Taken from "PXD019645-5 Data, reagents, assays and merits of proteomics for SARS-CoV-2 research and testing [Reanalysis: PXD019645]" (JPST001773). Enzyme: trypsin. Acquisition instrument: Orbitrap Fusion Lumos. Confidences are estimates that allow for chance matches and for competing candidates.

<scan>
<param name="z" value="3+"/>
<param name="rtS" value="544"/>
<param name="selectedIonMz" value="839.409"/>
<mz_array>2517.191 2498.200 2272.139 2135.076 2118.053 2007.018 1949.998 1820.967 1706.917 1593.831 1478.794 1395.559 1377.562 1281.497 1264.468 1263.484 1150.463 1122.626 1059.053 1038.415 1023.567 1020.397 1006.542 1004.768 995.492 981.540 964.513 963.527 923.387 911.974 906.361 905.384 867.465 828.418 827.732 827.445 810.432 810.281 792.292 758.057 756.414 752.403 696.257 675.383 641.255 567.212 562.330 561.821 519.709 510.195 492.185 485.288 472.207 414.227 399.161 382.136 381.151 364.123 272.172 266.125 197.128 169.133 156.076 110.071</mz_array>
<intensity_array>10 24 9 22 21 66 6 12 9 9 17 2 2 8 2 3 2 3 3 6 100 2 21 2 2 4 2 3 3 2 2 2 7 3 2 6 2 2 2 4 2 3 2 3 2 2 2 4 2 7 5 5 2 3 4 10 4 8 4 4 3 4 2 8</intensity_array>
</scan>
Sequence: EDHQGENLDENLVPVAAAEGRPR (very strong)
Bond coverage: 16 of 22
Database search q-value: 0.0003
Neutral mass: 2515.205 Da
Residues the ladder does not order: E1-D2, P14-V15, A17-E19, G20-R21, P22-R23
Peak annotations: {"110.071": "immonium H", "169.133": "int(VP-CO)", "197.128": "int(VP)", "266.125": "int(HQ)", "272.172": "y2+", "364.123": "b3-H2O+", "381.151": "int(DHQ)", "382.136": "b3+", "414.227": "y8++", "485.288": "y4+", "492.185": "b4-H2O+", "510.195": "b4+", "519.709": "b9++", "561.821": "y11++", "567.212": "b5+", "641.255": "b11++", "675.383": "y13++", "696.257": "b6+", "756.414": "y7+", "792.292": "b7-H2O+", "810.432": "y8-NH3+", "827.445": "y8+", "905.384": "b8-H2O+", "906.361": "b8-NH3+", "923.387": "b8+", "995.492": "y19-NH3++", "1006.542": "y10-NH3+", "1020.397": "b9-H2O+", "1023.567": "y10+", "1038.415": "b9+", "1059.053": "y20-H2O++", "1122.626": "y11+", "1263.484": "b11-H2O+", "1264.468": "b11-NH3+", "1281.497": "b11+", "1377.562": "b12-NH3+", "1478.794": "y14+", "1593.831": "y15+", "1706.917": "y16+", "1820.967": "y17+", "1949.998": "y18+", "2007.018": "y19+", "2118.053": "y20-NH3+", "2135.076": "y20+", "2272.139": "y21+"}